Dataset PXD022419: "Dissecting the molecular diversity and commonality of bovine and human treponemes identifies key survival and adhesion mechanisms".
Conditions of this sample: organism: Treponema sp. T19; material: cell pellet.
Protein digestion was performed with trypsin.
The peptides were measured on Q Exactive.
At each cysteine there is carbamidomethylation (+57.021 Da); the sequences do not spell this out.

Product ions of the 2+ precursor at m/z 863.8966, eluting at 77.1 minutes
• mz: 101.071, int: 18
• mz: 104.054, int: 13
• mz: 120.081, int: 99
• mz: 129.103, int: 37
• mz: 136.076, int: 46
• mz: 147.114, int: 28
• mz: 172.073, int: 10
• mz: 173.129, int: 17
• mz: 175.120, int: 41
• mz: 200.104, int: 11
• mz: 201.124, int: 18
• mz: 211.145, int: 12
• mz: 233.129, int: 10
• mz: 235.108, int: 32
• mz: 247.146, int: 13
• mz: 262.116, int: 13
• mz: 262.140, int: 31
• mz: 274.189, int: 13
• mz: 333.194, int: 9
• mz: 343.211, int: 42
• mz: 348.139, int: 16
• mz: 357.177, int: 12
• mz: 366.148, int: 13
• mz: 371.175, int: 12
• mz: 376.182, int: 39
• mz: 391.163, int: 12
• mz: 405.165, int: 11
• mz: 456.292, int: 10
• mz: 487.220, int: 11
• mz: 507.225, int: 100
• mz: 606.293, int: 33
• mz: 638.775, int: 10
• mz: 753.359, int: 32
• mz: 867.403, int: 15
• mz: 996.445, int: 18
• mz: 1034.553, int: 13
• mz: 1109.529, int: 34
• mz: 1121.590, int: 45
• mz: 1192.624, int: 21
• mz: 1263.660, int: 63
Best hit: LSDNGMLENFVMNDK [0.99]
Modified residues: none
Mass error: +4.9 ppm
Share of listed intensity explained: 55%
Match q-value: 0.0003
Order taken from the database: L1-S2, D3-G5
Marked peaks: 104.054 = M immonium, 120.081 = F immonium, 129.103 = y1-H2O, 147.114 = y1, 172.073 = int NG, 173.129 = a2, 201.124 = b2, 247.146 = int FV, 262.140 = y2, 357.177 = int LEN, 376.182 = y3, 391.163 = int ENF, 487.220 = b5, 507.225 = y4, 606.293 = y5, 753.359 = y6, 867.403 = y7, 996.445 = y8, 1109.529 = y9